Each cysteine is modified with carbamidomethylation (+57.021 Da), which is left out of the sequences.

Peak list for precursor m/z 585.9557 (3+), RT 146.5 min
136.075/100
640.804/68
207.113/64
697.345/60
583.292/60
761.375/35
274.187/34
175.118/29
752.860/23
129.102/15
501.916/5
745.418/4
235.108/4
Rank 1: AYQLN[+0.9840]GRECFLEVR
Probability correct: 0.90
Mods: deamidation on N5; Molecular formula: C76H118N22O24S; Monoisotopic mass: 1754.8410 Da; Matched intensity: 95%; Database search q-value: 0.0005; From protein: [Ribosomal protein bS18]-alanine N-acetyltransferase (rimI, Q88Q01); Location: 94-107; Organism: Pseudomonas putida; Precursor neutral mass: 1754.845 Da; Order not fixed by the main ion series: A1-Y2, G6-E12
Labelled peaks: imm Y at 136.075; y(1) at 175.118; a(2) at 207.113; b(2) at 235.108; y(2) at 274.187; y(9)++ at 583.292; y(10)++ at 640.804; y(11)++ at 697.345; y(12)-NH3++ at 752.860; y(12)++ at 761.375

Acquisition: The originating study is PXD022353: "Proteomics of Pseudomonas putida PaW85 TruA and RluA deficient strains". The sample was taken from Pseudomonas putida KT2440. The sample: strain: PaW85 (KT2440 isogenic); material: whole cells; genotype: truA deletion; medium: M9 glucose + casamino acids; time: mid-log phase. Proteolytic enzyme: trypsin. MS instrument: LTQ Orbitrap XL.